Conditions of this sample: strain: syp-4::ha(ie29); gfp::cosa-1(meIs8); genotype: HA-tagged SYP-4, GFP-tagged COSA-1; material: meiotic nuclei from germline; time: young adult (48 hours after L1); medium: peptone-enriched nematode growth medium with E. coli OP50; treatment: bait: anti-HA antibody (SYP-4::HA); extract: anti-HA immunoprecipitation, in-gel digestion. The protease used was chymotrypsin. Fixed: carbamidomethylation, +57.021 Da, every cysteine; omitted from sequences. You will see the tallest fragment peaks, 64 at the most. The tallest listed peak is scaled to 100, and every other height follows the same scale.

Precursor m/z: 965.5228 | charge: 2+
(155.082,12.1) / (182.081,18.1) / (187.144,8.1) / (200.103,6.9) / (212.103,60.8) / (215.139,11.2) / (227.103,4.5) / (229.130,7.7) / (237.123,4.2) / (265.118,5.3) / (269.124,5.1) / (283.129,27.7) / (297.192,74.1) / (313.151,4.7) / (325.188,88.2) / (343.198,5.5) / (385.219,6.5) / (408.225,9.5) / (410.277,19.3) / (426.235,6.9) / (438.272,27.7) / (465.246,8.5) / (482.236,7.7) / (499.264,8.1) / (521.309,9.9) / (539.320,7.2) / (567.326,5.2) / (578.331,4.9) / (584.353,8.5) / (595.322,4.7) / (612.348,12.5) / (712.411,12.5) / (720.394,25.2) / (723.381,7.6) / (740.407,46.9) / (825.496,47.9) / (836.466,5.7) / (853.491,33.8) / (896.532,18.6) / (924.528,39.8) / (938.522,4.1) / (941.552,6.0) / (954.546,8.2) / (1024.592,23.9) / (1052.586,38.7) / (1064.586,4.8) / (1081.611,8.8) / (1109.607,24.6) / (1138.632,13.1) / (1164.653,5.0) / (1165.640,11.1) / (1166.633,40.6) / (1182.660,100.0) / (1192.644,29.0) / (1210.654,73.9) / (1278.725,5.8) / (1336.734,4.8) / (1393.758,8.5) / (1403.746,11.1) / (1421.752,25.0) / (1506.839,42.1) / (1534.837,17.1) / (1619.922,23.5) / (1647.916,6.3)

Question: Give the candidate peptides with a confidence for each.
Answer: LDRNLQIAQGTPGGLITY (confidence 0.99)

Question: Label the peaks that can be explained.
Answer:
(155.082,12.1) none / (182.081,18.1) y1 / (187.144,8.1) none / (200.103,6.9) none / (212.103,60.8) int. PGG / (215.139,11.2) none / (227.103,4.5) none / (229.130,7.7) none / (237.123,4.2) none / (265.118,5.3) y2-H2O / (269.124,5.1) none / (283.129,27.7) y2 / (297.192,74.1) none / (313.151,4.7) int. GTPG / (325.188,88.2) int. PGGL / (343.198,5.5) none / (385.219,6.5) b3 / (408.225,9.5) none / (410.277,19.3) none / (426.235,6.9) none / (438.272,27.7) int. PGGLI / (465.246,8.5) none / (482.236,7.7) b4-NH3 / (499.264,8.1) b4 / (521.309,9.9) none / (539.320,7.2) int. PGGLIT / (567.326,5.2) none / (578.331,4.9) none / (584.353,8.5) a5 / (595.322,4.7) b5-NH3 / (612.348,12.5) b5 / (712.411,12.5) a6 / (720.394,25.2) y7 / (723.381,7.6) b6-NH3 / (740.407,46.9) b6 / (825.496,47.9) a7 / (836.466,5.7) b7-NH3 / (853.491,33.8) b7 / (896.532,18.6) a8 / (924.528,39.8) b8 / (938.522,4.1) none / (941.552,6.0) none / (954.546,8.2) none / (1024.592,23.9) a9 / (1052.586,38.7) b9 / (1064.586,4.8) none / (1081.611,8.8) a10 / (1109.607,24.6) b10 / (1138.632,13.1) none / (1164.653,5.0) none / (1165.640,11.1) none / (1166.633,40.6) none / (1182.660,100.0) a11 / (1192.644,29.0) b11-H2O / (1210.654,73.9) b11 / (1278.725,5.8) none / (1336.734,4.8) none / (1393.758,8.5) a14 / (1403.746,11.1) b14-H2O / (1421.752,25.0) b14 / (1506.839,42.1) a15 / (1534.837,17.1) b15 / (1619.922,23.5) a16 / (1647.916,6.3) b16

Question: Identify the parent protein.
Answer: Aspartic protease 1 (asp-1, G5EEI4), residues 215 to 232.

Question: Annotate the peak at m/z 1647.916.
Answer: m/z 1647.916, ion b16, the first 16 residues (LDRNLQIAQGTPGGLI), charge 1+.

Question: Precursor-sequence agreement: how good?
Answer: We calculate m/z 965.5233, so the error is -0.5 ppm.

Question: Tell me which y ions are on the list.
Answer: y1, y2 and y7.